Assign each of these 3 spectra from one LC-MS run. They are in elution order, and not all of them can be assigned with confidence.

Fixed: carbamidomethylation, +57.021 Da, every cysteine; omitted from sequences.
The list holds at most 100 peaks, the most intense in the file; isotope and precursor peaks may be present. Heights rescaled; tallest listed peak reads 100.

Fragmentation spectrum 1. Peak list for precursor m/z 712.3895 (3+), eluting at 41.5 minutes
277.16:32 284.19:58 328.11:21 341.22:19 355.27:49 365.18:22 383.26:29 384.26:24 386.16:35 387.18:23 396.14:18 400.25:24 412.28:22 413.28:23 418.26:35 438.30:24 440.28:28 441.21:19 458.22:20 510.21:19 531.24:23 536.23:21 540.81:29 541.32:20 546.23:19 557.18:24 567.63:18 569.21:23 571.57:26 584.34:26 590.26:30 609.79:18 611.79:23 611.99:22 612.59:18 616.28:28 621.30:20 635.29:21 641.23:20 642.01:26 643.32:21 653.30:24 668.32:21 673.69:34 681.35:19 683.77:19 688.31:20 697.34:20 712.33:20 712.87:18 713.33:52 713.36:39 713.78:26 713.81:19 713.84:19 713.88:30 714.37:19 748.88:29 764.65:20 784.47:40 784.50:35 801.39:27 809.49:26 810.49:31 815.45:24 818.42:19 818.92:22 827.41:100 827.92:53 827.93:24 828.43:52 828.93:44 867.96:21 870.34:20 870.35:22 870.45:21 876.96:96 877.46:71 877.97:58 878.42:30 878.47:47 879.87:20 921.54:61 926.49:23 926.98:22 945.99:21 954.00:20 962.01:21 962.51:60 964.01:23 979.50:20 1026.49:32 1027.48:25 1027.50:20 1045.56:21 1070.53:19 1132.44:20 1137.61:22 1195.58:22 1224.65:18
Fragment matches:
418.26: y4+
784.50: y8+
921.54: y9+ +H
1137.61: y11+ +SE
1224.65: y12+ +S
827.41: y17++
876.96: y18++ +V
926.49: y19++ +V
962.01: y20++ +A
284.19: b3+ +VLA
383.26: b4+ +V
400.25: y4-H2O+
818.42: y17-H2O++
818.92: y17-NH3++
867.96: y18-H2O++
355.27: a4+
341.22: int(LGVA)
827.92: y17++ isotope
877.46: y18++ isotope
Peptide: VLAVVGTAEASSEHPLGVAVTK
Estimated confidence: 90%

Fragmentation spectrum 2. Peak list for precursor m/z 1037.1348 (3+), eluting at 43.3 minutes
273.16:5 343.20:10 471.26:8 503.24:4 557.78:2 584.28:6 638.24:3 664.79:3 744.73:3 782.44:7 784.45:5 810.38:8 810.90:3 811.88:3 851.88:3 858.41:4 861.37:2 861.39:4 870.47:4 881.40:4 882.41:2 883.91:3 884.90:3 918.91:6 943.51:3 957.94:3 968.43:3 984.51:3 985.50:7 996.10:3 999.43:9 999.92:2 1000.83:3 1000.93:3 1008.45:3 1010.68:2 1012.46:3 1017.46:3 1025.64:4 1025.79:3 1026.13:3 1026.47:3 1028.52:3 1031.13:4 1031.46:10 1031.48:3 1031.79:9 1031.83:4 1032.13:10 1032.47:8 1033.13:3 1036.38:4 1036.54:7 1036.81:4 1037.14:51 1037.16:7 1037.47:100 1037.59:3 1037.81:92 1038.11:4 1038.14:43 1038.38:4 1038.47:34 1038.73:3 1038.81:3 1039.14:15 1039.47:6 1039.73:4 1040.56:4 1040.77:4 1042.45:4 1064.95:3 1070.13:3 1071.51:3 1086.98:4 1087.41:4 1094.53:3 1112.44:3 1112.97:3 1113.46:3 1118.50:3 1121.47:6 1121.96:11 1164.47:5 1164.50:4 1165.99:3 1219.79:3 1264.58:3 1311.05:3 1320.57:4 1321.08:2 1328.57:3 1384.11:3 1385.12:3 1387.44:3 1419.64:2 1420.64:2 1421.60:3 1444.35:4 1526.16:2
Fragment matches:
343.20: y3+ +APR
471.26: y4+ +Q
782.44: y7+ +PTL
984.51: y9+ +DS
1071.51: y18++
584.28: b5+
810.38: b7+ +PE
881.40: b8+ +A
968.43: b9+ +S
999.43: b17++
1164.50: b20++ +QDS
1384.11: b24++
1419.64: b25++ +A
1094.53: y10-H2O+
1012.46: y17-NH3++
851.88: b15-H2O++
1112.44: b19-NH3++
1311.05: b23-H2O++
1031.13: precursor-H2O+++
1031.46: precursor-NH3+++
1037.14: precursor+++
882.41: b8+ isotope
999.92: b17++ isotope
1031.48: precursor-H2O+++ isotope
1031.79: precursor-NH3+++ isotope
1037.47: precursor+++ isotope
1037.81: precursor+++ 2nd isotope
1038.14: precursor+++ 3rd isotope
Peptide: FHLGEPEASTQFM(+15.99)TQNYQDSPTLQAPR
Estimated confidence: 90%

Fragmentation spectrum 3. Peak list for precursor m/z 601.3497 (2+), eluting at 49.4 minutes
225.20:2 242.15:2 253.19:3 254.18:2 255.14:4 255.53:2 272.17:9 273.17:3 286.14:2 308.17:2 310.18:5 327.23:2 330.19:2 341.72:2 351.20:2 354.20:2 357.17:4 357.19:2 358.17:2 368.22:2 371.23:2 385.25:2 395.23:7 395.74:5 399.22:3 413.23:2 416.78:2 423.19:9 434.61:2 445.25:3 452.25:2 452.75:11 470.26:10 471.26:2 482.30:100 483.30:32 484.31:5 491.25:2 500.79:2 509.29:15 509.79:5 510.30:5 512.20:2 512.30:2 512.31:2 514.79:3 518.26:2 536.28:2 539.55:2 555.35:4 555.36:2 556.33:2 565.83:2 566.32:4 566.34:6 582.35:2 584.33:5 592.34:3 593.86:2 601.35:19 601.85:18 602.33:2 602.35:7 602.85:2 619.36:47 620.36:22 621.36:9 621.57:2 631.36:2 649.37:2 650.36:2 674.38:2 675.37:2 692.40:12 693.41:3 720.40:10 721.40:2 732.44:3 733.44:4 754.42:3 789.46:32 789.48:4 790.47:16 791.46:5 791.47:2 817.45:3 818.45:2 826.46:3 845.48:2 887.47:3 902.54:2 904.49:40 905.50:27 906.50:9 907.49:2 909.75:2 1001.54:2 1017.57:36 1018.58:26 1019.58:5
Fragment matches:
272.17: y2+ +PR
385.25: y3+ +L
482.30: y4+ +P
566.34: b5+
720.40: b7+ +PG
817.45: b8+ +P
255.14: y2-NH3+
368.22: y3-NH3+
619.36: y6-NH3+
310.18: y6-NH3++
692.40: a7+
592.34: precursor-H2O++
601.35: precursor++
273.17: y2+ isotope
483.30: y4+ isotope
601.85: precursor++ isotope
602.35: precursor++ 2nd isotope
602.85: precursor++ 3rd isotope
620.36: y6-NH3+ isotope
621.36: y6-NH3+ 2nd isotope
Peptide: LLPQNPGPLPR
Estimated confidence: 75%

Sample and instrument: Sample details: organism: Macaca fascicularis; material: sperm. The peptides come from proteins digested with trypsin. The experiment used timsTOF Pro as its mass spectrometer.